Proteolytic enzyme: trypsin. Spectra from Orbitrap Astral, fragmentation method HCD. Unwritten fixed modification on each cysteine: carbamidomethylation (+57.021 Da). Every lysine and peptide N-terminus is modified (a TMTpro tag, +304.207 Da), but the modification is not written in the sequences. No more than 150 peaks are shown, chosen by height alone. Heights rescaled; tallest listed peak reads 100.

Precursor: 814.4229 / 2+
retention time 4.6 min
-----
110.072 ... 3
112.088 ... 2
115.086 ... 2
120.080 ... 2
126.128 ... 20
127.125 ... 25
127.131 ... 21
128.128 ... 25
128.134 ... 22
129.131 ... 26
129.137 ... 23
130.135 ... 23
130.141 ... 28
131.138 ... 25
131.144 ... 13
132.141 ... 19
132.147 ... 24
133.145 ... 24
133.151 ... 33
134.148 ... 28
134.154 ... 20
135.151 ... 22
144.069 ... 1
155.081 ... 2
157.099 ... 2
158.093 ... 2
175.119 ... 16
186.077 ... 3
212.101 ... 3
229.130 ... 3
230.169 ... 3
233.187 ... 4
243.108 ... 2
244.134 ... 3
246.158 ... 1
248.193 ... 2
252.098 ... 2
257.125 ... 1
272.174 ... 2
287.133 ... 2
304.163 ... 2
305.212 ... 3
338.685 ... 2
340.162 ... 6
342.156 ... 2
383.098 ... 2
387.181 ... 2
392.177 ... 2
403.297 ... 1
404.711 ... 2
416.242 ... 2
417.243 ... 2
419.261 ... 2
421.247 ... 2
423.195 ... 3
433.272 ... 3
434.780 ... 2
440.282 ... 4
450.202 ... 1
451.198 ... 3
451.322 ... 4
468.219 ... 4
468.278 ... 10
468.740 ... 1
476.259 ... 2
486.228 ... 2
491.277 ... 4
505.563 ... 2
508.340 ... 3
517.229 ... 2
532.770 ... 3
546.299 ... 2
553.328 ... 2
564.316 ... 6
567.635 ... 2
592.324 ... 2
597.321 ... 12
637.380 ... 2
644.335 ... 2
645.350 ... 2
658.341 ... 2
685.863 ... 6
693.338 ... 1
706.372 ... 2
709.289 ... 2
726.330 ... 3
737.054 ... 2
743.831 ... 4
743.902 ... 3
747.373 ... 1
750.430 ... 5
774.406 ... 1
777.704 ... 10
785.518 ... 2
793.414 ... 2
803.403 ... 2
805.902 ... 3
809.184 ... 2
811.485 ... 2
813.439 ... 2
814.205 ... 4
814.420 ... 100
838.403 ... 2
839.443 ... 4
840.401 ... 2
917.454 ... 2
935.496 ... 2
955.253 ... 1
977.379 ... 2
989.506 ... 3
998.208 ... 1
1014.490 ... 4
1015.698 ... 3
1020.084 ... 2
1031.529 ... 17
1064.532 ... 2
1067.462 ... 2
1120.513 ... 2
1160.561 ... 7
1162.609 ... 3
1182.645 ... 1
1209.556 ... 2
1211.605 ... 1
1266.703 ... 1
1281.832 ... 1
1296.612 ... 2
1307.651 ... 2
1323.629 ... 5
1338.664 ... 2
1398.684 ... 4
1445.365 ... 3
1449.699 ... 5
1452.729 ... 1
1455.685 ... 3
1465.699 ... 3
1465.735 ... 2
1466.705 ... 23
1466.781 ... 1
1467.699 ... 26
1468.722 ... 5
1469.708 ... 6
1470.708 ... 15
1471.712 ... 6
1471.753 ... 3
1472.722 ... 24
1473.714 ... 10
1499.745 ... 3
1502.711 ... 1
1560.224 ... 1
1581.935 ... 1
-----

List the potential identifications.
YEPNQQFLER
Probability correct: 0.98

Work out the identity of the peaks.
175.119 is y1; 304.163 is y2; 564.316 is y4; 1031.529 is y8; 1160.561 is y9; 468.278 is b1; 597.321 is b2; 1064.532 is b6; 1211.605 is b7; 158.093 is y1-NH3; 287.133 is y2-NH3; 546.299 is y4-H2O; 803.403 is y6-NH3; 917.454 is y7-NH3; 1014.490 is y8-NH3; 1307.651 is b8-NH3; 440.282 is a1; 805.902 is p-NH3²⁺; 814.420 is p²⁺; 340.162 is internal PNQ; 468.219 is internal PNQQ; 112.088 is R-NH3 immonium; 120.080 is F immonium; 305.212 is whole tag; 126.128 is reporter ion; 127.125 is reporter ion; 127.131 is reporter ion; 128.128 is reporter ion; 128.134 is reporter ion; 129.131 is reporter ion; 129.137 is reporter ion; 130.135 is reporter ion; 130.141 is reporter ion; 131.138 is reporter ion; 131.144 is reporter ion; 132.141 is reporter ion; 132.147 is reporter ion; 133.145 is reporter ion; 133.151 is reporter ion; 134.148 is reporter ion; 134.154 is reporter ion; 135.151 is reporter ion